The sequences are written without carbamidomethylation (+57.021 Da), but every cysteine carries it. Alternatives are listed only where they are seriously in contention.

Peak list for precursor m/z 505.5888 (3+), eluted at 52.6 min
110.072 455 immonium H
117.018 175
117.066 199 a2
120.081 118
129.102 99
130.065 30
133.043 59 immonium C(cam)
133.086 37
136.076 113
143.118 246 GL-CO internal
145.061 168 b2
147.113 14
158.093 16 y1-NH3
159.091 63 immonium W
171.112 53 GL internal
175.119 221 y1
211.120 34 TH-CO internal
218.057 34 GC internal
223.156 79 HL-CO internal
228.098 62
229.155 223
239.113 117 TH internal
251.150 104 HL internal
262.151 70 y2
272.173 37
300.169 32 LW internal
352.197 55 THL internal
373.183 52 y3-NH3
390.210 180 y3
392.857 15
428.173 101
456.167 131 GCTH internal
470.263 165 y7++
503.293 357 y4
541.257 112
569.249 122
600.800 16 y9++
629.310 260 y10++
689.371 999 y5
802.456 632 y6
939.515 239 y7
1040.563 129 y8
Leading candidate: SGLGCTHLWLQSR
Certainty: secure, 99%
Calculated monoisotopic mass: 1513.7460 Da
Precursor error: -0.9 ppm
Share of listed intensity explained: 80%
Backbone bonds with an ion: 11 of 12
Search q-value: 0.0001
Neutral mass: 1513.745 Da

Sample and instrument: This one is from Arabidopsis thaliana. Proteolytic enzyme: trypsin. The measurements were made on Q Exactive.